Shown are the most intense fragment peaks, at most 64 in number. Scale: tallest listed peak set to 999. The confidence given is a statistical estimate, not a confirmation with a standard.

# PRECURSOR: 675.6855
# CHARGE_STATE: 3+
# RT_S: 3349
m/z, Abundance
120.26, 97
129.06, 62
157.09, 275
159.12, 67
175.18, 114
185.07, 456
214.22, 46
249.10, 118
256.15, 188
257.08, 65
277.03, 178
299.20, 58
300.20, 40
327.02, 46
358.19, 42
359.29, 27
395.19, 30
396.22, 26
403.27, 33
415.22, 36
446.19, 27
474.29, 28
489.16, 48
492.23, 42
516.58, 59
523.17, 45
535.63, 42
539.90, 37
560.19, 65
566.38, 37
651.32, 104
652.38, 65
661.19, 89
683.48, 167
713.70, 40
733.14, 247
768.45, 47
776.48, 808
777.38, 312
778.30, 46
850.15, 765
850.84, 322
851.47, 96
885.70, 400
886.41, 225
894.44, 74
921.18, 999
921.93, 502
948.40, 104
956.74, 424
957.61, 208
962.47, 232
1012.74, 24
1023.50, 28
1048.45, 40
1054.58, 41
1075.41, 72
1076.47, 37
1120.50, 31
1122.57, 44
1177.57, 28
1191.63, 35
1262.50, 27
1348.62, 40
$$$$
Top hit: LAAAFSVSRVEQDEYALR
Reliability: high, 99%
Mods: none
Formula: C89H141N25O29
Precursor mass error: +1.0 ppm
Matched intensity: 61%
Bond coverage: 12 of 17
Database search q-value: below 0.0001
Observed mass: 2024.035 Da
Residues whose order the peaks leave open: S8-R9, Q12-D13, E14-L17
Labelled peaks:
120.26 → F immonium
157.09 → a(2)+ or y(1)-H2O+
175.18 → y(1)+
185.07 → b(2)+
256.15 → b(3)+
299.20 → a(4)+
474.29 → b(5)+
566.38 → b(11)++
651.32 → y(5)+
683.48 → y(11)++
733.14 → y(12)++
776.48 → y(13)++
850.15 → y(14)++
885.70 → y(15)++
886.41 → b(9)-NH3+
894.44 → y(7)+
921.18 → y(16)++
956.74 → y(17)++
1023.50 → y(8)+
1122.57 → y(9)+
1348.62 → y(11)-NH3+

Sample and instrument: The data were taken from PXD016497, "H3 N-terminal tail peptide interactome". The material is from Xenopus laevis. The proteins had been digested by trypsin. Instrument used: Orbitrap Fusion. Fragmentation used: HCD. The fragment scans are low resolution (about ±0.5 m/z).